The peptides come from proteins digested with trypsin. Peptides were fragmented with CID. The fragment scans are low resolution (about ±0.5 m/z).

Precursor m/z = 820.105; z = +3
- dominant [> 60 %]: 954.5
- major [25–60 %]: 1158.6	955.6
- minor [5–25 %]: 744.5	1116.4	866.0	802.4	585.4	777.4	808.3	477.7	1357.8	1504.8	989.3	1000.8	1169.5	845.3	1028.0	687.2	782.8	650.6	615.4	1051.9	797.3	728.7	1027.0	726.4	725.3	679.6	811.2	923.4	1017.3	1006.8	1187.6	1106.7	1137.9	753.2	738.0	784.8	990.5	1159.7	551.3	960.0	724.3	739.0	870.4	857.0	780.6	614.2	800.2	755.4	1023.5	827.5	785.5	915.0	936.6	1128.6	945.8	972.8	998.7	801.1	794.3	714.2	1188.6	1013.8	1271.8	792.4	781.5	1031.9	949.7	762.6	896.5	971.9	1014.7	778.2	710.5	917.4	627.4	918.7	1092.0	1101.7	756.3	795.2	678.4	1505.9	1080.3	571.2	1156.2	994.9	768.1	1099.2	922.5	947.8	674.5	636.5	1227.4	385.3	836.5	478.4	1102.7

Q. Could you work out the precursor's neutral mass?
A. 2457.293 Da = 3 × (m/z − 1.00728).

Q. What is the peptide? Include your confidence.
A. LADSEVLVC(cam)TVIGFPLGASTTATK(+8) (99%)

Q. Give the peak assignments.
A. y10+ 954.5 | y12+ 1158.6 | y10+ isotope 955.6 | y8+ 744.5 | y17++ 866.0 | b13+ 1357.8 | b14+ 1504.8 | b11-H2O+ 1169.5 | b6+ 615.4 | y8-H2O+ 726.4 | b13++ 679.6 | b11+ 1187.6 | y22++ 1137.9 | b14++ 753.2 | y12+ isotope 1159.7 | b8+ 827.5 | y10-H2O+ 936.6 | b11+ isotope 1188.6 | y13+ 1271.8 | b7-H2O+ 710.5 | y13-H2O++ 627.4 | y11+ 1101.7 | b14+ isotope 1505.9 | y21++ 1080.3 | y13++ 636.5 | y11+ isotope 1102.7

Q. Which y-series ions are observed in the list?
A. y8, y10, y11, y12, y13, y17, y21 and y22.

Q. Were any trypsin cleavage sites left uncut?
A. Zero.

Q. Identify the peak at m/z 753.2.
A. You are looking at b14++ at m/z 753.2, which corresponds to the first 14 residues (LADSEVLVCTVIGF), charge 2+.

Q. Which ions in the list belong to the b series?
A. b6, b8, b11, b13 and b14.